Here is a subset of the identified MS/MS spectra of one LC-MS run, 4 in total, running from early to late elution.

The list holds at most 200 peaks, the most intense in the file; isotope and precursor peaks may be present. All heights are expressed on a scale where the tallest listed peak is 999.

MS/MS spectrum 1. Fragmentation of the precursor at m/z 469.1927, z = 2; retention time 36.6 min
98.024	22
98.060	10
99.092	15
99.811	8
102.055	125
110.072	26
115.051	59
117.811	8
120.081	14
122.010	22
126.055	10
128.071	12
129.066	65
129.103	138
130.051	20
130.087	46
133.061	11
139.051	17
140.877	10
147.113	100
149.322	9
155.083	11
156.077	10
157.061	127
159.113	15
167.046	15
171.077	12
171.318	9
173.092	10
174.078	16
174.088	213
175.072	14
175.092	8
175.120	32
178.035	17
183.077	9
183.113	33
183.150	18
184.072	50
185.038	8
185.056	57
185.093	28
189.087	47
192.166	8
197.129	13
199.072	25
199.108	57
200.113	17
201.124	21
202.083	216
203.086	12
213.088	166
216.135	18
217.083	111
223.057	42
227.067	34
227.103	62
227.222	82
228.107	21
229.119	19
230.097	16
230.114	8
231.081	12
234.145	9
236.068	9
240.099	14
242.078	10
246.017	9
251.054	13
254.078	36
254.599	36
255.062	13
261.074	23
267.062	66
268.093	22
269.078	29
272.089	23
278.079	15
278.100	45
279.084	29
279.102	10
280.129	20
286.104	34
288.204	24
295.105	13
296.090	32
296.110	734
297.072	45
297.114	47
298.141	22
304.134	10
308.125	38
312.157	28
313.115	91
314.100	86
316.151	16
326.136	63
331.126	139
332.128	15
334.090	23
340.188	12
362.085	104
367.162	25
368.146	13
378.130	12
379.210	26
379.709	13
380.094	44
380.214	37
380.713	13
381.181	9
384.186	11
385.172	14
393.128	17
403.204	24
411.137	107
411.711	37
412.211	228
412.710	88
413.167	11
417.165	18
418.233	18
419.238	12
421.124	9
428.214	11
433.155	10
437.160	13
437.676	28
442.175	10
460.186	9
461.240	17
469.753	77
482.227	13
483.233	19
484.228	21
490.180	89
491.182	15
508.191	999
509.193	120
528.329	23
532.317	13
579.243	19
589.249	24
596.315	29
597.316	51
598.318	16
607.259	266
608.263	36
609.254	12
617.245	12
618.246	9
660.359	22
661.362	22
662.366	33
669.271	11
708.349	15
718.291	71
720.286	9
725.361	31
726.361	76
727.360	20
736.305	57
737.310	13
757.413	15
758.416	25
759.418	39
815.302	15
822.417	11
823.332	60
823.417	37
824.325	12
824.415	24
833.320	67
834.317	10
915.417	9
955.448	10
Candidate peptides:
#1 NSEVPDC[+45.9877]K (0.90)
Protein's organism: Danio rerio
Peak annotations: 102.06 (imm. E), 129.10 (y1-H2O+), 130.09 (y1-NH3+), 147.11 (y1+), 174.09 (a2+), 175.09 (a2+ M+1), 184.07 (b2-H2O+), 185.06 (b2-NH3+), 185.09 (internal PD-CO), 189.09 (internal SE-CO), 197.13 (internal VP), 199.07 (internal SE-H2O), 201.12 (internal EV-CO), 202.08 (b2+), 203.09 (b2+ M+1), 213.09 (internal PD), 217.08 (internal SE), 229.12 (internal EV), 254.60 (y4++), 278.10 (y2-H2O+), 279.08 (y2-NH3+), 279.10 (y2-H2O+ M+1), 296.11 (y2+), 297.11 (y2+ M+1), 298.14 (internal SEV-H2O), 304.13 (y5++), 312.16 (internal VPD), 313.12 (b3-H2O+), 314.10 (b3-NH3+), 316.15 (internal SEV), 331.13 (b3+), 332.13 (b3+ M+1), 362.09 (internal PDC[+45.9877]), 393.13 (y3-H2O+), 411.14 (y3+), 413.17 (b4-NH3+), 460.19 (precursor-H2O++), 490.18 (y4-H2O+), 491.18 (y4-H2O+ M+1), 508.19 (y4+), 509.19 (y4+ M+1), 589.25 (y5-H2O+), 607.26 (y5+), 608.26 (y5+ M+1), 718.29 (y6-H2O+), 736.31 (y6+), 737.31 (y6+ M+1), 823.33 (y7+)

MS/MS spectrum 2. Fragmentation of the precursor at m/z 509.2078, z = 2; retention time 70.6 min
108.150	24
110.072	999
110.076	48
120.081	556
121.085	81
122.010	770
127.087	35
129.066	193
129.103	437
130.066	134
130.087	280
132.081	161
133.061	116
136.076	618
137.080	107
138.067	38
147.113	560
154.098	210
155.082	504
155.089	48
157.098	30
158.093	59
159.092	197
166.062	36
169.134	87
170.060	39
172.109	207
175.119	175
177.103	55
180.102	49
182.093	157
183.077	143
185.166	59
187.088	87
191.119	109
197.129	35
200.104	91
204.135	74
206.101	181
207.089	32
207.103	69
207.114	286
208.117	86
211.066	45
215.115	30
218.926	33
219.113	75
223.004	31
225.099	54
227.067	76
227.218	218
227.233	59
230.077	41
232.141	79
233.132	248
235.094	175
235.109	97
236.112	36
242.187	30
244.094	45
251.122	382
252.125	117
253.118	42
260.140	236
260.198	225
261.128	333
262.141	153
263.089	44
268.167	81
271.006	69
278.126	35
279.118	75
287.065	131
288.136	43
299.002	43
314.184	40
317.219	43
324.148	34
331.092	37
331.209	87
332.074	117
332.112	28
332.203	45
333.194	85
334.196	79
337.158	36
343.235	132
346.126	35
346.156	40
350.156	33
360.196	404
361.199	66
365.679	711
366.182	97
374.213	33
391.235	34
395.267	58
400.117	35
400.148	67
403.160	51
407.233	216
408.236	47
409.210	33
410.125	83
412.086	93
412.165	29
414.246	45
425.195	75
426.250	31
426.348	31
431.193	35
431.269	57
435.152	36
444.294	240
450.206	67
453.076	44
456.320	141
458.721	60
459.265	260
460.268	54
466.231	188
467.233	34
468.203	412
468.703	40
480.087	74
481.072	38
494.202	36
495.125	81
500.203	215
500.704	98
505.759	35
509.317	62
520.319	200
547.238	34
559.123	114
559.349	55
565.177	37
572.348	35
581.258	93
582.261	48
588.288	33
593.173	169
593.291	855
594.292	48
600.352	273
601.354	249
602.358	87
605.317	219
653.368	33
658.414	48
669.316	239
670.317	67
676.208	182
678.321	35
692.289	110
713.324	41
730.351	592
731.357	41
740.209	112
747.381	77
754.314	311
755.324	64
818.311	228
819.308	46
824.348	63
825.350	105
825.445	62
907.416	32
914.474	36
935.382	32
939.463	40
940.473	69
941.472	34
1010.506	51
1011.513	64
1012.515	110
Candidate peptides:
#1 QAC[+45.9877]C[+45.9877]LM[+15.9949]IK (0.90)
Protein's organism: Danio rerio
Peak annotations: 129.10 (y1-H2O+), 130.09 (y1-NH3+), 147.11 (y1+), 172.11 (a2+), 182.09 (b2-H2O+), 183.08 (b2-NH3+), 200.10 (b2+), 242.19 (y2-H2O+), 260.20 (y2+), 331.09 (b3-H2O+), 332.07 (b3-NH3+), 343.24 (y3-CH4SO+), 407.23 (y3+), 408.24 (y3+ M+1), 456.32 (y4-CH4SO+), 480.09 (b4-H2O+), 481.07 (b4-NH3+), 500.20 (precursor-H2O++), 500.70 (precursor-H2O++ M+1), 520.32 (y4+), 593.17 (b5-H2O+), 605.32 (y5-CH4SO+), 669.32 (y5+), 670.32 (y5+ M+1), 740.21 (b6-H2O+), 754.31 (y6-CH4SO+), 755.32 (y6-CH4SO+ M+1), 818.31 (y6+), 819.31 (y6+ M+1), 825.35 (y7-CH4SO+)

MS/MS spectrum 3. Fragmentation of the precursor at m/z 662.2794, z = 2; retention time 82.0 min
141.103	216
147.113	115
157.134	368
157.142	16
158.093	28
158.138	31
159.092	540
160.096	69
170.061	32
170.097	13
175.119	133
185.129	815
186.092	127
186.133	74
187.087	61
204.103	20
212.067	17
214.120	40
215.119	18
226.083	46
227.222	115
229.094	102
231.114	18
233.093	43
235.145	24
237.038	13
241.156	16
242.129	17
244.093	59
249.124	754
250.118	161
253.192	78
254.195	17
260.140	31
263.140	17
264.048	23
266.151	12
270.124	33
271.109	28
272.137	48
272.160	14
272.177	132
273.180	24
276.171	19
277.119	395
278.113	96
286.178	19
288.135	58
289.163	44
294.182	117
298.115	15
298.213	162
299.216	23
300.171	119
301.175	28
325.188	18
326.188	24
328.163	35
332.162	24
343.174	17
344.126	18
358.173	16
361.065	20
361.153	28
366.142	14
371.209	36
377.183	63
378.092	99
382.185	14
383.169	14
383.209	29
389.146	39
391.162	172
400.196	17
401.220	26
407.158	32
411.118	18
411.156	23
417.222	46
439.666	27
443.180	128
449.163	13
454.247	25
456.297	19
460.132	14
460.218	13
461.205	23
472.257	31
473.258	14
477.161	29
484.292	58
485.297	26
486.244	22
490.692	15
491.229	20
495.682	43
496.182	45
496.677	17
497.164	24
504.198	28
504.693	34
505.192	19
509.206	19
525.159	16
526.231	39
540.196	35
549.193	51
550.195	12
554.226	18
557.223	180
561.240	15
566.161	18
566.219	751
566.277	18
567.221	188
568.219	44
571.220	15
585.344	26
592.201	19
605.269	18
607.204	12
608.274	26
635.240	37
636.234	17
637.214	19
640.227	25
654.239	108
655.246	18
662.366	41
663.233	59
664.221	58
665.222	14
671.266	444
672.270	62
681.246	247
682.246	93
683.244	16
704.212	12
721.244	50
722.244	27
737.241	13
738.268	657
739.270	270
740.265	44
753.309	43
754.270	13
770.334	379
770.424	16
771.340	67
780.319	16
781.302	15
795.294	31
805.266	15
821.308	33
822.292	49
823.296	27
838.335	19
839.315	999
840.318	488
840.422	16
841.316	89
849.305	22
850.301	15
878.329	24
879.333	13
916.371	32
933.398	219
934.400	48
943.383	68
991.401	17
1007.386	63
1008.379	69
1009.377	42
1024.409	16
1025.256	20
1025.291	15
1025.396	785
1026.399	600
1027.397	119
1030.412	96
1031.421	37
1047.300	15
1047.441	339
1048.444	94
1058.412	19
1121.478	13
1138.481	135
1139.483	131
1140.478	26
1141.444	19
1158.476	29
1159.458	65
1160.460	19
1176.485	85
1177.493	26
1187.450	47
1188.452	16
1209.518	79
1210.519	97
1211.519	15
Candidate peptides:
#1 FENYVNNC[+45.9877]FK (0.90)
Protein's organism: Danio rerio
Peak annotations: 147.11 (y1+), 249.12 (a2+), 276.17 (y2-H2O+), 277.12 (b2+), 294.18 (y2+), 328.16 (internal VNN), 377.18 (internal NYV), 378.09 (internal NNC[+45.9877]), 389.15 (internal ENY-H2O), 391.16 (b3+), 407.16 (internal ENY), 411.12 (internal NC[+45.9877]F), 443.18 (y3+), 477.16 (internal VNNC[+45.9877]), 491.23 (internal NYVN), 525.16 (internal NNC[+45.9877]F), 526.23 (a4+), 540.20 (y4-NH3+), 554.23 (b4+), 557.22 (y4+), 654.24 (y5-NH3+), 655.25 (y5-NH3+ M+1), 671.27 (y5+), 672.27 (y5+ M+1), 753.31 (y6-NH3+), 770.33 (y6+), 771.34 (y6+ M+1), 916.37 (y7-NH3+), 933.40 (y7+), 934.40 (y7+ M+1), 1030.41 (y8-NH3+), 1031.42 (y8-NH3+ M+1), 1047.44 (y8+), 1048.44 (y8+ M+1), 1158.48 (y9-H2O+), 1159.46 (y9-NH3+), 1160.46 (y9-NH3+ M+1), 1176.49 (y9+), 1177.49 (y9+ M+1)

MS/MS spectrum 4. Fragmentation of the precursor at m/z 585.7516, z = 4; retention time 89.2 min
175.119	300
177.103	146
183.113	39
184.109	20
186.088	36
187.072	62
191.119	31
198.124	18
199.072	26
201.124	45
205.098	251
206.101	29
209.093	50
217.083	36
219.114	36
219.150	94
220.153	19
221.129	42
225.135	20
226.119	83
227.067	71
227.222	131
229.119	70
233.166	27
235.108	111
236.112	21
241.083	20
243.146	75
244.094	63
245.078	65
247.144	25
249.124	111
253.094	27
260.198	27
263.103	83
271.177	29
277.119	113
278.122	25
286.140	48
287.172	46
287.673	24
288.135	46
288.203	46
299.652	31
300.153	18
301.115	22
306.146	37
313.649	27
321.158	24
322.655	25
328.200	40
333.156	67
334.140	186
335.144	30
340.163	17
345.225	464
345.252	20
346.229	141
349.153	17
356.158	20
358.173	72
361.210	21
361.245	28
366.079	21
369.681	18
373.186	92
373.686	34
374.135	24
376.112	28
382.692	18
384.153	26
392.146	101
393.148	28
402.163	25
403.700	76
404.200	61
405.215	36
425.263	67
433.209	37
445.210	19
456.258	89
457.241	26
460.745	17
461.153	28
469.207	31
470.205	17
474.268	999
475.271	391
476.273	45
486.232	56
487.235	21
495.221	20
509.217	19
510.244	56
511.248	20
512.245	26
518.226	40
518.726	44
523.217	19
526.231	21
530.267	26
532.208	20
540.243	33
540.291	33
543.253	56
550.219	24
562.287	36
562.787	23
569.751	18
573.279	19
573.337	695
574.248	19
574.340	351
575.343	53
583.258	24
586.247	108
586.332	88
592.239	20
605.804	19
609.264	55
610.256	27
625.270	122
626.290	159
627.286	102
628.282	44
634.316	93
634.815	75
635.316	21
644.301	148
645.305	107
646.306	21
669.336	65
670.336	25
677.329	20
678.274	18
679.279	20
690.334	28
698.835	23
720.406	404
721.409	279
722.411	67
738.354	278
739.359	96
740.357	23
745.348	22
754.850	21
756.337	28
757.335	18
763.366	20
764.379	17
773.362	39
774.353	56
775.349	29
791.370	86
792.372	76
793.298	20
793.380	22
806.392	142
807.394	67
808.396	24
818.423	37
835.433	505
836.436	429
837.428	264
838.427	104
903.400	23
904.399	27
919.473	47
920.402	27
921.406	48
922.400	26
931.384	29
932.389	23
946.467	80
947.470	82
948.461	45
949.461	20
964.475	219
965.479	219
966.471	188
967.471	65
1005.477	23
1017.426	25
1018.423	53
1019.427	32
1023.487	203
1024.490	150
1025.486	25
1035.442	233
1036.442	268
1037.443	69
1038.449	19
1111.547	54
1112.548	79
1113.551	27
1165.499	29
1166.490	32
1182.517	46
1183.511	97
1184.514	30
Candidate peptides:
#1 NAFAC[+45.9877]FDEEGSGFIHEDHLR (0.90)
Protein's organism: Danio rerio
Peak annotations: 175.12 (y1+), 186.09 (b2+), 271.18 (y2-NH3+), 288.20 (y2+), 333.16 (b3+), 403.70 (y6++), 404.20 (y6++ M+1), 425.26 (y3+), 540.29 (y4+), 562.29 (y9++), 562.79 (y9++ M+1), 605.80 (y10++), 634.32 (y11++), 634.82 (y11++ M+1), 635.32 (y11++ M+2), 669.34 (y5+), 670.34 (y5+ M+1), 698.84 (y12++), 754.85 (y13-NH3++), 806.39 (y6+), 807.39 (y6+ M+1), 808.40 (y6+ M+2), 919.47 (y7+)
Further peaks fit a co-eluting peptide: NKDQGTFEDFVEGLR (3+, m/z 585.62): 243.15 (b2+), 345.23 (y3+), 358.17 (b3+), 474.27 (y4+), 486.23 (b4+), 543.25 (b5+), 573.34 (y5+), 644.30 (b6+), 720.41 (y6+), 791.37 (b7+), 835.43 (y7+), 964.48 (y8+), 1035.44 (b9+), 1111.55 (y9+), 1182.52 (b10+)

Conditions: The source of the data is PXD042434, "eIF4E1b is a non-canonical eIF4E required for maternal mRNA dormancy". Species sampled: Danio rerio. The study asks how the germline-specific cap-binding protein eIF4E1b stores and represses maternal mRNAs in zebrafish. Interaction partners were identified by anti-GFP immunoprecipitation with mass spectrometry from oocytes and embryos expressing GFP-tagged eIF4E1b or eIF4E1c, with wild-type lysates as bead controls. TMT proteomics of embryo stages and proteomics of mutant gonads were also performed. The protease here was trypsin. Dissociation method: HCD.